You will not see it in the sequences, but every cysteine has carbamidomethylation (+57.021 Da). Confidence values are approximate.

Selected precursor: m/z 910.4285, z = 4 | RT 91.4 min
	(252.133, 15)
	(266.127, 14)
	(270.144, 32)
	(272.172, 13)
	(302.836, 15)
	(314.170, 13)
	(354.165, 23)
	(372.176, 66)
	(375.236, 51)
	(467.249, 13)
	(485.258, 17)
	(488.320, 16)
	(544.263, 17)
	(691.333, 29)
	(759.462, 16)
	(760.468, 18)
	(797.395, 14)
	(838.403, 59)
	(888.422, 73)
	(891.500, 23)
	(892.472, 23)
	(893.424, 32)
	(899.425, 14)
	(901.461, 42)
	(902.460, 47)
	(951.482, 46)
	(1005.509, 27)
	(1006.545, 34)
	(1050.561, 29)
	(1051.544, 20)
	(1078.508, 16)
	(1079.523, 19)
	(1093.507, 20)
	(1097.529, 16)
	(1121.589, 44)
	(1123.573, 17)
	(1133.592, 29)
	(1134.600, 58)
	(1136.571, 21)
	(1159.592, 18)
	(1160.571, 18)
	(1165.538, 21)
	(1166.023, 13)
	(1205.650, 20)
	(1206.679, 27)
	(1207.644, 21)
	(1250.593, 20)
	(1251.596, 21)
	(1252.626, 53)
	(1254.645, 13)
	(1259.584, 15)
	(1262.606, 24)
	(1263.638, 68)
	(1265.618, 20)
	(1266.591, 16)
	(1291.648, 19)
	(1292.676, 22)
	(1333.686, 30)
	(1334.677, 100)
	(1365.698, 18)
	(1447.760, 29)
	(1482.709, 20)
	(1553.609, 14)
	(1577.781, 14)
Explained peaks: -
Peptide call: no reliable match

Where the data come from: Source species: Mus musculus. The sample: strain: C57BL/6; material: jejunum enterocytes. Protease used: trypsin. Fragmentation technique: HCD.